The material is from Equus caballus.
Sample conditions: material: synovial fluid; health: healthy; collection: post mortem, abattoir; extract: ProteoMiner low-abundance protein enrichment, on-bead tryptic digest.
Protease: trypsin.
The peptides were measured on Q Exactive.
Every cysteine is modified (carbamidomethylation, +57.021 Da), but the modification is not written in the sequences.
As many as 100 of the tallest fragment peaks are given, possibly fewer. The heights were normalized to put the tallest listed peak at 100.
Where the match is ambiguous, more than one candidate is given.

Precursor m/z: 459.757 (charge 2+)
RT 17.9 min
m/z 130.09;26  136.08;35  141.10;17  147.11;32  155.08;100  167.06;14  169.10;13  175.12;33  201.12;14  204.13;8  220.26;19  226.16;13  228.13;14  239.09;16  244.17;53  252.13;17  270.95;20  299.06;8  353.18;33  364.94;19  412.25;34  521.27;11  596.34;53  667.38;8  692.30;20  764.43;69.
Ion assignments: 155.08 -> b2+, 764.43 -> y8+, 244.17 -> y2+, 596.34 -> y6+, 412.25 -> y4+, 353.18 -> internal-PAPS, 147.11 -> y1+, 130.09 -> y1-NH3+, 141.10 -> internal-PA-CO, 252.13 -> b3+, 169.10 -> internal-PA, 226.16 -> y2-H2O+, 521.27 -> internal-PAPSPA, 667.38 -> y7+
Leading candidate: GPPAPSPAPK, 99%
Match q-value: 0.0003; Protein's organism: Equus caballus; Precursor neutral mass: 917.499 Da; Stretches of unproven order: G1-P2, P5-S6, P7-A8